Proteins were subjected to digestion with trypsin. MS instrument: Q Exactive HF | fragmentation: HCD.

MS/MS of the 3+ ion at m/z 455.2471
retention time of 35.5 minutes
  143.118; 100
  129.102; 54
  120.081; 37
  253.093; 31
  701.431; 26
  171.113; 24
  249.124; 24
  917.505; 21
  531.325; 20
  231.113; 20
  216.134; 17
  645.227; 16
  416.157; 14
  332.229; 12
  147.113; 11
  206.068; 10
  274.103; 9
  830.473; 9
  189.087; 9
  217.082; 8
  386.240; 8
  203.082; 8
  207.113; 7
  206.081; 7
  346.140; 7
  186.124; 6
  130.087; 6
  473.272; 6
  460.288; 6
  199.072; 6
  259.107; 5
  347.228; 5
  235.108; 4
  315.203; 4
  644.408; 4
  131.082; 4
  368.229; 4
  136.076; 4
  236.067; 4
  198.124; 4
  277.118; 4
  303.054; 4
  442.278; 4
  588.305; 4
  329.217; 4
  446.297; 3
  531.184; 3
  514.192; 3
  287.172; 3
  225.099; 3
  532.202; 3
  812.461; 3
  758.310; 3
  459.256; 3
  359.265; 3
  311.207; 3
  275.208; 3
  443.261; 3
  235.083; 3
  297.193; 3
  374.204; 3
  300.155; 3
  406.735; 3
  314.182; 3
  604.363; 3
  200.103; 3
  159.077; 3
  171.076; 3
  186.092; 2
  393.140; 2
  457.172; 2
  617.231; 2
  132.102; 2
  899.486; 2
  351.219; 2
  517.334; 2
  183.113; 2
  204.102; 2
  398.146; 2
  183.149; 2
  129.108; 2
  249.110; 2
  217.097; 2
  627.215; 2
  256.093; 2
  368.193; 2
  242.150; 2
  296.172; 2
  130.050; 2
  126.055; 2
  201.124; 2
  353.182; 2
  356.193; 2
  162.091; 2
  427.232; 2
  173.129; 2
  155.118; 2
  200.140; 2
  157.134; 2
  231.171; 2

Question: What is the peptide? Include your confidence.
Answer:
* GLEFSEGLAQGKK (prob. 0.99)

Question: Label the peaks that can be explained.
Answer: 143.118 a2, 129.102 y1-H2O, 120.081 imm F, 701.431 y7, 171.113 b2, 249.124 int(EF-CO), 917.505 y9, 531.325 y5, 332.229 y3, 147.113 y1, 274.103 int(SEG), 830.473 y8, 189.087 int(SE-CO), 217.082 int(SE), 207.113 int(FS-CO), 186.124 int(GK), 130.087 y1-NH3, 460.288 y4, 199.072 int(SE-H2O), 259.107 int(EF-H2O), 235.108 int(FS), 315.203 y3-NH3, 644.408 y6, 277.118 int(EF), 442.278 y4-H2O, 588.305 y11-H2O²⁺, 812.461 y8-H2O, 459.256 y9²⁺, 275.208 y2, 443.261 y4-NH3, 300.155 b3, 406.735 y8-H2O²⁺, 314.182 int(QGK), 200.103 int(AQ), 899.486 y9-H2O, 351.219 y7²⁺, 217.097 int(FS-H2O), 256.093 int(SEG-H2O), 242.150 int(GLA)

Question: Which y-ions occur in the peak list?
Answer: y1, y2, y3, y4, y5, y6, y7, y8 and y9.

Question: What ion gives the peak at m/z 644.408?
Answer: m/z 644.408 represents y6, namely the last 6 residues (LAQGKK), charge 1+.

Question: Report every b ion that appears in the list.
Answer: b2 and b3.

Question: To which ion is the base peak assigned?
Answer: That's a2 at m/z 143.118, in other words the first 2 residues (GL), charge 1+, minus CO.